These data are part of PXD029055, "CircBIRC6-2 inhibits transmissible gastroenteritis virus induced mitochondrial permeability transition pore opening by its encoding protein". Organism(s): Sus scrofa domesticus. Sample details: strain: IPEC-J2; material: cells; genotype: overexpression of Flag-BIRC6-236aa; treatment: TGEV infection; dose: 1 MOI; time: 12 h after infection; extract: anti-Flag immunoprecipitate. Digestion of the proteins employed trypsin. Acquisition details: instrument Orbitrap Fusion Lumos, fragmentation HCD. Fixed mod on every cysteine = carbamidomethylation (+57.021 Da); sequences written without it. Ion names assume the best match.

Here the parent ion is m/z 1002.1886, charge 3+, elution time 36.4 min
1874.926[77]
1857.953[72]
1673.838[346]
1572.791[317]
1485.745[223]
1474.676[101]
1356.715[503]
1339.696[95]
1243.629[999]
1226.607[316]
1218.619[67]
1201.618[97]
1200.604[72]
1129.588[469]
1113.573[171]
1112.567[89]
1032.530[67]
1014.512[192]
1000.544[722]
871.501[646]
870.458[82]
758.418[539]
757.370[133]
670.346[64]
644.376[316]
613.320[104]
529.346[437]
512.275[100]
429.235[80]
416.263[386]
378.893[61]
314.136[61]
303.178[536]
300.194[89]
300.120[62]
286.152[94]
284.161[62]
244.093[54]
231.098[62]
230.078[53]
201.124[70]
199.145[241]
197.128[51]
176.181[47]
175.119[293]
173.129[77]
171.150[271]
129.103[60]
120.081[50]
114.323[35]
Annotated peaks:
| m/z | ion |
|---|---|
| 171.150 | a2 |
| 173.129 | VT-CO internal |
| 175.119 | y1 |
| 199.145 | b2 |
| 201.124 | VT internal |
| 230.078 | ND internal |
| 231.098 | TE internal |
| 244.093 | NE internal |
| 286.152 | y2-NH3 |
| 300.194 | b3 |
| 303.178 | y2 |
| 416.263 | y3 |
| 429.235 | b4 |
| 512.275 | b5-H2O |
| 529.346 | y4 |
| 613.320 | b6-H2O |
| 644.376 | y5 |
| 670.346 | b7-H2O |
| 757.370 | b8-H2O |
| 758.418 | y6 |
| 870.458 | b9-H2O |
| 871.501 | y7 |
| 1000.544 | y8 |
| 1014.512 | b11-H2O |
| 1032.530 | b11 |
| 1112.567 | y9-NH3 |
| 1113.573 | b12-H2O |
| 1129.588 | y9 |
| 1200.604 | b13-H2O |
| 1201.618 | b13-H2O isotope |
| 1218.619 | b13 |
| 1226.607 | y10-NH3 |
| 1243.629 | y10 |
| 1339.696 | y11-NH3 |
| 1356.715 | y11 |
| 1485.745 | y12 |
| 1572.791 | y13 |
| 1673.838 | y14 |
| 1857.953 | b19-H2O |
First choice: VVTETTGSLSGVSITSELNEELNDLIQR
Match confidence: 99%
Modifications: none; Molecular formula: C126H214N34O50; Error: +6.4 ppm; Backbone bonds with an ion: 19 of 27; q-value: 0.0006; Observed mass: 3003.544 Da; Order not shown by the fragments: T5-G11, V12-S13